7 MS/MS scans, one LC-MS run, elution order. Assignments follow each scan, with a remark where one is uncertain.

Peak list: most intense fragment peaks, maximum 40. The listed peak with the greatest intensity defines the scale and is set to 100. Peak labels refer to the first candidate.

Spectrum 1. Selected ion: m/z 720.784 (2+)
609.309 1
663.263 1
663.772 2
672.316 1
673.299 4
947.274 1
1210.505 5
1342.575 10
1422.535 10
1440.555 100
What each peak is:
| m/z | ion |
|---|---|
| 609.309 | y4 |
| 1210.505 | y8 |
| 663.263 | y9^2 |
| 947.274 | b7 |
| 1440.555 | parent |
Likeliest peptide: DDY(ph)SRDDYRR
How sure: favoured
Next best: DDYS(ph)RDDYRR, outside chance
Measured neutral mass: 1439.553 Da

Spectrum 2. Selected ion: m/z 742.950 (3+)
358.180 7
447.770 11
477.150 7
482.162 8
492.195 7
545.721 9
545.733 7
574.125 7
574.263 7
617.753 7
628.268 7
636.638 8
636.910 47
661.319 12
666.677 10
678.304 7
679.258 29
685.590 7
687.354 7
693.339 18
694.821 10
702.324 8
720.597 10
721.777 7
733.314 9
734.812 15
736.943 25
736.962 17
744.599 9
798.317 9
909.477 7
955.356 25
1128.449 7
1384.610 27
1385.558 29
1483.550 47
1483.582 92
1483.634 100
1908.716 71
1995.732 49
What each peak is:
| m/z | ion |
|---|---|
| 545.721 | y11^2 |
| 617.753 | y13^2 |
| 1995.732 | y20 |
| 736.943 | parent-H2O^3 |
Likeliest peptide: SSGS(ph)PYGGGYGSGGGSGGY(ph)GSRR
How sure: outside chance
Next best: SSGSPY(ph)GGGYGSGGGSGGY(ph)GSRR, outside chance; SSGS(ph)PYGGGYGSGGGSGGYGS(ph)RR, outside chance; SSGS(ph)PYGGGYGSGGGS(ph)GGYGSRR, outside chance
Measured neutral mass: 2225.828 Da

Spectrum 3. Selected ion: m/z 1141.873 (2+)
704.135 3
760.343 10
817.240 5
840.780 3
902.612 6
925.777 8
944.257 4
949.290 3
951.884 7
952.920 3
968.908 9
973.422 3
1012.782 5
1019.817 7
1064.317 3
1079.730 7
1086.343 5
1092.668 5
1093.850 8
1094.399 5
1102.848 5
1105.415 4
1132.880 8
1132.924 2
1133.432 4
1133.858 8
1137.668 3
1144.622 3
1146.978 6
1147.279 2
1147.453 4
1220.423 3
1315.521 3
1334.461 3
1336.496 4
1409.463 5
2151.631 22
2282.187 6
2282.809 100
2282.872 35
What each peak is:
| m/z | ion |
|---|---|
| 949.290 | y7 |
| 1064.317 | y8 |
| 1334.461 | b11 |
| 2151.631 | b17 |
| 817.240 | y6-NH3 |
| 1132.880 | parent-H2O^2 |
Likeliest peptide: KREDDDDDDDDDDDY(ph)DNL
How sure: uncertain
Next best: none close
Measured neutral mass: 2281.731 Da

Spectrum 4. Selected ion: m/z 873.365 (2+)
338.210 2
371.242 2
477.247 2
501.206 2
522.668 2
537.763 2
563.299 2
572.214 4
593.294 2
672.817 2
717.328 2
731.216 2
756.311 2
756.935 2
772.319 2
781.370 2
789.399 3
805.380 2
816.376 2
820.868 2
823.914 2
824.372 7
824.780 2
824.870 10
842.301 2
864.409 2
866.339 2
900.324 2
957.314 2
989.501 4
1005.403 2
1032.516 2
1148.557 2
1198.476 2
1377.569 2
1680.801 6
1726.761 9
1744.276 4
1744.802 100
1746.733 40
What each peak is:
| m/z | ion |
|---|---|
| 789.399 | y7 |
| 1032.516 | y9 |
| 842.301 | b7 |
| 957.314 | b8 |
| 672.817 | y12-H3PO4^2 |
| 756.311 | y13-H2O^2 |
| 824.372 | parent-H3PO4^2 |
| 824.870 | parent-H3PO4^2 iso1 |
Likeliest peptide: DTSQS(ph)DKDLDDALDK
How sure: favoured
Next best: DTS(ph)QSDKDLDDALDK, outside chance
Measured neutral mass: 1744.715 Da

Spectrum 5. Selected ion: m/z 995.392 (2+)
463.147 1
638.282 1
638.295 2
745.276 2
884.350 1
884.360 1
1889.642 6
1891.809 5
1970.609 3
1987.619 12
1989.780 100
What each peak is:
| m/z | ion |
|---|---|
| 745.276 | b6 |
| 1989.780 | parent |
Likeliest peptide: DTFEHDPSES(ph)IDEFNK
How sure: uncertain
Next best: DTFEHDPS(ph)ESIDEFNK, outside chance
Measured neutral mass: 1988.769 Da

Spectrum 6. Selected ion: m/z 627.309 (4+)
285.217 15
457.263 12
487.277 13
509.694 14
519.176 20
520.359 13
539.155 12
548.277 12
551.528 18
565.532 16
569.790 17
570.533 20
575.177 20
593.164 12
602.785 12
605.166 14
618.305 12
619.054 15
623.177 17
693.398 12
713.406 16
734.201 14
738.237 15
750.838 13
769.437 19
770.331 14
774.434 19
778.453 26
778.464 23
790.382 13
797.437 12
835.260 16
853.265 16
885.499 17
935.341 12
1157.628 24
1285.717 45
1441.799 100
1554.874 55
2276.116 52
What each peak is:
| m/z | ion |
|---|---|
| 774.434 | y6 |
| 1285.717 | y11 |
| 1441.799 | y13 |
| 1554.874 | y14 |
| 2276.116 | y19 |
| 575.177 | b4 |
| 738.237 | b5 |
| 853.265 | b6 |
| 769.437 | y14-NH3^2 |
| 835.260 | b6-H2O |
| 623.177 | int(TY(ph)YD) |
Likeliest peptide: ETTY(ph)YDVLGVKPNATQEELKK
How sure: favoured
Next best: ETTYY(ph)DVLGVKPNATQEELKK, outside chance
Measured neutral mass: 2505.207 Da

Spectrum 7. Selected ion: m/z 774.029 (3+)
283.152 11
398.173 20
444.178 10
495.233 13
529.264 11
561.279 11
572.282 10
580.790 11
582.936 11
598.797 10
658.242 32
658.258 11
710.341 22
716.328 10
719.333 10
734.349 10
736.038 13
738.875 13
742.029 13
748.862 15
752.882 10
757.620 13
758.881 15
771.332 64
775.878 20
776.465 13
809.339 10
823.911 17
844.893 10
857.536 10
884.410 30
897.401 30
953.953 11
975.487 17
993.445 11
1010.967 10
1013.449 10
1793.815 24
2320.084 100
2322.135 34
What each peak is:
| m/z | ion |
|---|---|
| 658.242 | y5 |
| 771.332 | y6 |
| 884.410 | y7 |
| 1013.449 | y8 |
| 1010.967 | y17^2 |
| 844.893 | y14-NH3^2 |
| 734.349 | b7-H2O |
| 975.487 | b9-H2O |
| 580.790 | b11-H2O^2 |
Likeliest peptide: EGLDISHLQGQEELLSS(ph)QEK
How sure: uncertain
Next best: EGLDISHLQGQEELLS(ph)SQEK, uncertain
Measured neutral mass: 2319.065 Da

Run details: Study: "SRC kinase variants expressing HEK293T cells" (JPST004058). The origin of the sample is Homo sapiens. HEK293T cells expressing GFP-fused SRC kinase domain variants were compared with GFP-only control cells. Phosphopeptides were enriched and analysed by phosphoproteomics to study the effects of the variants. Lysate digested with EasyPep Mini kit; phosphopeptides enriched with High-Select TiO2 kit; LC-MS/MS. The sample: strain: HEK293T; material: cell lysate; extract: TiO2 phosphopeptide enrichment. Proteins were subjected to digestion with trypsin.